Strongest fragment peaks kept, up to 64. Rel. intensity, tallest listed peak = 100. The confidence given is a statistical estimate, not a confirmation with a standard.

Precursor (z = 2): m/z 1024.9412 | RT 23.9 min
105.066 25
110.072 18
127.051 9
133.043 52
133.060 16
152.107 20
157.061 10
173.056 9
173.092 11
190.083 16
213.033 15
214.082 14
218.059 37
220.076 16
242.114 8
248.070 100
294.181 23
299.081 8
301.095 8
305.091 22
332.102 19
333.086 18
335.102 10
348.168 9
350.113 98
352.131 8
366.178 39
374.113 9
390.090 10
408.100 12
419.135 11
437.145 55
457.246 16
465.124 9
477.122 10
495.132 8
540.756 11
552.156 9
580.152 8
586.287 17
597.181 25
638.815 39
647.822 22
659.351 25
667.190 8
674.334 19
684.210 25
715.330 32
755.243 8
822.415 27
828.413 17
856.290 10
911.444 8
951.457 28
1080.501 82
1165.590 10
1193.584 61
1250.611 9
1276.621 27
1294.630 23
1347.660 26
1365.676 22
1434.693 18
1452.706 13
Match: DIHPK[Crotonyl]YEEITASC[Carbamidomethyl]SC[Carbamidomethyl]GN [highly likely]
Elemental formula: C85H129N23O32S2
Monoisotopic mass: 2047.8615 Da
Mass error: +3.1 ppm
Cleavages seen: 13 of 16
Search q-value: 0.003
Ion assignments:
110.072,imm(H)
133.043,imm(C(cam))
133.060,y1+
173.056,y2-NH3+
173.092,internal-TA
190.083,y2+
218.059,internal-C[Carbamidomethyl]G
220.076,internal-SC[Carbamidomethyl]-CO
248.070,internal-SC[Carbamidomethyl]
294.181,internal-PK[Crotonyl]
305.091,internal-SC[Carbamidomethyl]G
332.102,y3-H2O+
333.086,y3-NH3+
335.102,internal-SC[Carbamidomethyl]S
348.168,b3-H2O+
350.113,y3+
366.178,b3+
390.090,internal-C[Carbamidomethyl]SC[Carbamidomethyl]-H2O
408.100,internal-C[Carbamidomethyl]SC[Carbamidomethyl]
419.135,y4-H2O+
437.145,y4+
457.246,internal-PK[Crotonyl]Y
465.124,internal-C[Carbamidomethyl]SC[Carbamidomethyl]G
495.132,internal-SC[Carbamidomethyl]SC[Carbamidomethyl]
540.756,b8++
580.152,y5-NH3+
586.287,internal-PK[Crotonyl]YE
597.181,y5+
638.815,b10-H2O++
647.822,b10++
659.351,b5+
667.190,y6-NH3+
674.334,b11-H2O++
684.210,y6+
715.330,internal-PK[Crotonyl]YEE
755.243,y7+
822.415,b6+
828.413,internal-PK[Crotonyl]YEEI
856.290,y8+
951.457,b7+
1080.501,b8+
1165.590,a9+
1193.584,b9+
1276.621,b10-H2O+
1294.630,b10+
1347.660,b11-H2O+
1365.676,b11+
1434.693,b12-H2O+
1452.706,b12+

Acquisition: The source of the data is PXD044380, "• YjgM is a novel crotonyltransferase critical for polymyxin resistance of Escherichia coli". The biological source of the sample is Escherichia coli. The study asks whether lysine crotonylation occurs in Escherichia coli and how the crotonyltransferase YjgM affects polymyxin resistance through crotonylation of PmrA. Crotonylated peptides were enriched from whole-cell protein digests and analysed by LC-MS/MS. Only one wild-type run is deposited here. Sample details: material: whole-cell protein; genotype: wild type; extract: crotonyl-lysine peptide enrichment. The proteins underwent trypsin digestion. Precursors were fragmented using HCD; instrument: Q Exactive.